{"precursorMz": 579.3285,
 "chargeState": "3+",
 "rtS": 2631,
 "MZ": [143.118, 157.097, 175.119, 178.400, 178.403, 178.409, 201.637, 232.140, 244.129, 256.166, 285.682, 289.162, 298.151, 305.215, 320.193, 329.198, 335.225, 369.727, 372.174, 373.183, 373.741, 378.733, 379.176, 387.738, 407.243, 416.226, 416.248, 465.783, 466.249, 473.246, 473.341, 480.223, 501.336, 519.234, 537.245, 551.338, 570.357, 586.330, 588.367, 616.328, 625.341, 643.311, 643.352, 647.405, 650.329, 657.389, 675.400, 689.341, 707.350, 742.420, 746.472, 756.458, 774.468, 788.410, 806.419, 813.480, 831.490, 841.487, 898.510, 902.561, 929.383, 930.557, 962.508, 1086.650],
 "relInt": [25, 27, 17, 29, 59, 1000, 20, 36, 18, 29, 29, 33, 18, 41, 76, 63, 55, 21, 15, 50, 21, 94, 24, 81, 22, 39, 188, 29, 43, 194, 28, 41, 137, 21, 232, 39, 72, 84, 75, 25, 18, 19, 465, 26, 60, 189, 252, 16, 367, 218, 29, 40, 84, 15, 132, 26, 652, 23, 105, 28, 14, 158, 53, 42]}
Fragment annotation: {"y1 +R": 175.12, "y2 +G": 232.14, "y3 +M(+15.99)": 379.18, "y4 +T": 480.22, "y5 +G": 537.25, "y6 +L": 650.33, "y7 +G": 707.35, "y8 +V": 806.42, "y10 +GV": 962.51, "b2 +(+304.21)-PV": 501.34, "b3 +S": 588.37, "b4 +S": 675.40, "b5 +V": 774.47, "b6 +G": 831.49, "b7 +V": 930.56, "b9 +VG": 1086.65, "y4-CH4SO": 416.23, "y5-H2O": 519.23, "y6-CH4SO": 586.33, "y7-CH4SO": 643.35, "y7-H2O": 689.34, "y8-CH4SO": 742.42, "y8-H2O": 788.41, "y9-CH4SO": 841.49, "y10-CH4SO": 898.51, "y10-NH3^2+": 473.25, "b3-H2O": 570.36, "b4-H2O": 657.39, "b5-H2O": 756.46, "b6-H2O": 813.48, "a2": 473.34, "a4": 647.41, "a5": 746.47, "a7": 902.56, "internal VG": 157.10, "internal SVG": 244.13, "internal VGV": 256.17, "cleaved tag": 305.22}
Leading candidate: (+304.21)-PVSSVGVVGLGTM(+15.99)GR (0.99)
PTMs: a TMTpro tag on the N-terminus and oxidation on M13
Monoisotopic mass: 1734.9623 Da
Backbone bonds with an ion: 13 of 14
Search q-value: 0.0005
From protein: Peroxisomal bifunctional enzyme (EHHADH, Q08426)
Protein positions: 296-310
Taxon: Homo sapiens
Precursor neutral mass: 1734.964 Da

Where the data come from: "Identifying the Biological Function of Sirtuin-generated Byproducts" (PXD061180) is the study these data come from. Source organism: Homo sapiens. Digestion enzyme: trypsin. Which instrument and fragmentation? Orbitrap Fusion Lumos and HCD.